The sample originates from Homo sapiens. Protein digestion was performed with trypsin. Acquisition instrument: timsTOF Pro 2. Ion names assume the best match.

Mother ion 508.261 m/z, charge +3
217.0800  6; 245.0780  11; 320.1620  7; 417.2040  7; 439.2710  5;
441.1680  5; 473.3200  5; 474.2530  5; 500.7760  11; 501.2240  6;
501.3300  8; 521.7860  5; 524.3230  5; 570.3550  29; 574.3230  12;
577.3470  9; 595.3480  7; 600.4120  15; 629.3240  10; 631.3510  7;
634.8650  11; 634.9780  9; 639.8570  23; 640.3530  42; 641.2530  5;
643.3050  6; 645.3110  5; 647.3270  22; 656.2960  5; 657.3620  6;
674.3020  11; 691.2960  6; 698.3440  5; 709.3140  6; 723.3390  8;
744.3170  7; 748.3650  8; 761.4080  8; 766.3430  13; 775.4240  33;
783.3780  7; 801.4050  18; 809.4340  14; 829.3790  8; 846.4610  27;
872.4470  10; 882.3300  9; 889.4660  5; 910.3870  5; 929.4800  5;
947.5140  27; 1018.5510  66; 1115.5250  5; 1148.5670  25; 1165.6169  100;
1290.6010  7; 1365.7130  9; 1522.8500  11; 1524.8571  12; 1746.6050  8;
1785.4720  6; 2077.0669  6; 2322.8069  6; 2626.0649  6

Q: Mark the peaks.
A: 647.33 -> y_5, 775.42 -> y_6 +K, 846.46 -> y_7 +A, 947.51 -> y_8 +T, 474.25 -> y_8++, 1018.55 -> y_9 +A, 1165.62 -> y_10 +F, 639.86 -> y_11++ +I, 245.08 -> b_2 +DE, 748.37 -> b_7, 629.32 -> y_5-H2O, 500.78 -> y_9-H2O++, 631.35 -> y_11-NH3++, 217.08 -> a_2, 320.16 -> internal FAT

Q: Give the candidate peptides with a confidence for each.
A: DEIFATAKENEKK
Estimated confidence: 0.99
Next best: nothing close